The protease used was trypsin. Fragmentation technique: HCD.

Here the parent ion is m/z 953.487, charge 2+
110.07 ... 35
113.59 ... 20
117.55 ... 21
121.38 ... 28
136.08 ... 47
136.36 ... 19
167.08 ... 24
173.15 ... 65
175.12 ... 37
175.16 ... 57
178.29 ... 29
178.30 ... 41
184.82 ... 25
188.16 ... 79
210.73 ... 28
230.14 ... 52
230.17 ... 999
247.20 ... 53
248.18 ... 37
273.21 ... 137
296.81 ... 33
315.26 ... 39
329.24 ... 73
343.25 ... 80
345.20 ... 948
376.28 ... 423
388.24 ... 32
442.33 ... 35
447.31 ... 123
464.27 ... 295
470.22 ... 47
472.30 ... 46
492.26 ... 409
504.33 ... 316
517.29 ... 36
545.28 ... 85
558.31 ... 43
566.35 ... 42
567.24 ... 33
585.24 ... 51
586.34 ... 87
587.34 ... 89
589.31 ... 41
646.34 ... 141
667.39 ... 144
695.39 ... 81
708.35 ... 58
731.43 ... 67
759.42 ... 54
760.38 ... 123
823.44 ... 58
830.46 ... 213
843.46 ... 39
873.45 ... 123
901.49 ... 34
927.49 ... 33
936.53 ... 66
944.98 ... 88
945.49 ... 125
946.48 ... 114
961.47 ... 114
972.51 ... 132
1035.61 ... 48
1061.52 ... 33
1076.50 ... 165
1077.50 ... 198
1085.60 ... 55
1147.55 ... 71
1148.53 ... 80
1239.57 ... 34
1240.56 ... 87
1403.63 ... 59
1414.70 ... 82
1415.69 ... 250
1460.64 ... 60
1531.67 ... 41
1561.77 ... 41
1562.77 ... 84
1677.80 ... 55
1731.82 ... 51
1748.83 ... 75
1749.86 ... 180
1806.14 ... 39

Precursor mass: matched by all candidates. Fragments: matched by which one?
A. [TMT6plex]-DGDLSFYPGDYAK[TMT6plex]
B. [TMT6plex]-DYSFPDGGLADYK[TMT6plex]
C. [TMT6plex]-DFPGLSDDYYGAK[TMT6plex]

Candidate C: [TMT6plex]-DFPGLSDDYYGAK[TMT6plex].

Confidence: 0.99
Ion assignments: 376.28 -> y1; 447.31 -> y2; 504.33 -> y3; 667.39 -> y4; 830.46 -> y5; 945.49 -> y6; 1147.55 -> y8; 1414.70 -> y11; 1561.77 -> y12; 345.20 -> b1; 492.26 -> b2; 589.31 -> b3; 646.34 -> b4; 759.42 -> b5; 961.47 -> b7; 1076.50 -> b8; 1239.57 -> b9; 927.49 -> y6-H2O; 464.27 -> a2; 731.43 -> a5; 944.98 -> p-NH3++; 470.22 -> int(PGLSD); 136.08 -> imm(Y); 230.17 -> intact tag; 1077.50 -> b8 13C